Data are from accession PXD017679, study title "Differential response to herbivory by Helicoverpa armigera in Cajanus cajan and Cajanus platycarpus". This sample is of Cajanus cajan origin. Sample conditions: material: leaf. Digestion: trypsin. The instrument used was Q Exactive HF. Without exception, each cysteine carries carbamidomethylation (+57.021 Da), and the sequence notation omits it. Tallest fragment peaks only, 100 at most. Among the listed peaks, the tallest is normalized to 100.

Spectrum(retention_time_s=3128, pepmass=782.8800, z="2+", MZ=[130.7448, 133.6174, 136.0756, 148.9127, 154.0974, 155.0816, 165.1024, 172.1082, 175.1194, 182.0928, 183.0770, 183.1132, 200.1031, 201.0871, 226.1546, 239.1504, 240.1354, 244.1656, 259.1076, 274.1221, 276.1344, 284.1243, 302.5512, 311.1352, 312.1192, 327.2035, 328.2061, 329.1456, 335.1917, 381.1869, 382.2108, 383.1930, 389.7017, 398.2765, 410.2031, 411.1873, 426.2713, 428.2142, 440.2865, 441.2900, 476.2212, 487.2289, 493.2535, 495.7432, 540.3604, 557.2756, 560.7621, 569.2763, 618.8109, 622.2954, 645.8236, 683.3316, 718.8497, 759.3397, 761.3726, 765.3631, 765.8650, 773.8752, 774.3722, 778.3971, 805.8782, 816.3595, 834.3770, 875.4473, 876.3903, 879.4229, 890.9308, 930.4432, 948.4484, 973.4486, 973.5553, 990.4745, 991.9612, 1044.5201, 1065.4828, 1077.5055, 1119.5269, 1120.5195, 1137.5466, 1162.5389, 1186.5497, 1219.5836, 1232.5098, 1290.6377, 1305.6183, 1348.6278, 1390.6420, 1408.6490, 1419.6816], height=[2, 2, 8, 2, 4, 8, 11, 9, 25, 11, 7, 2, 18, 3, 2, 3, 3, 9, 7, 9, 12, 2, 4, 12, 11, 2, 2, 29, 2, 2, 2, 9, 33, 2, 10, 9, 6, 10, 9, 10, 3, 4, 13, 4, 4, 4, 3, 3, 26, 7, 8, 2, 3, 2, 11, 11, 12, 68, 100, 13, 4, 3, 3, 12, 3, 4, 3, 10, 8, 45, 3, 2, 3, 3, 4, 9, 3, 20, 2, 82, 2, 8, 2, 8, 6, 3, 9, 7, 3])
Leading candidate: QAEVFPDRENFGR [high, 99%]
Monoisotopic mass: 1563.7430 Da
Share of listed intensity explained: 61%
Backbone bonds with an ion: 10 of 12
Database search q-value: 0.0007
Protein: methylcrotonoyl-CoA carboxylase (KK1_043445, A0A151QZ09)
Species: Cajanus cajan
Order taken from the database: P6-D7, F11-G12
Marked peaks: 172.1082 -> a2, 175.1194 -> y1, 182.0928 -> b2-H2O, 183.0770 -> b2-NH3, 200.1031 -> b2, 201.0871 -> internal-AE, 311.1352 -> b3-H2O, 312.1192 -> b3-NH3, 329.1456 -> b3, 381.1869 -> y6-NH3++, 389.7017 -> y6++, 410.2031 -> b4-H2O, 411.1873 -> b4-NH3, 428.2142 -> b4, 476.2212 -> y4-NH3, 487.2289 -> y8-NH3++, 493.2535 -> y4, 495.7432 -> y8++, 557.2756 -> b5-H2O, 560.7621 -> y9-NH3++, 569.2763 -> y9++, 618.8109 -> y10++, 622.2954 -> y5, 683.3316 -> y11++, 718.8497 -> y12++, 759.3397 -> internal-PDRENF, 761.3726 -> y6-NH3, 773.8752 -> precursor-H2O++, 774.3722 -> precursor-NH3++, 778.3971 -> y6, 876.3903 -> y7-NH3, 973.4486 -> y8-NH3, 990.4745 -> y8, 1119.5269 -> y9-H2O, 1120.5195 -> y9-NH3, 1137.5466 -> y9, 1186.5497 -> b10, 1219.5836 -> y10-NH3, 1348.6278 -> y11-NH3, 1390.6420 -> b12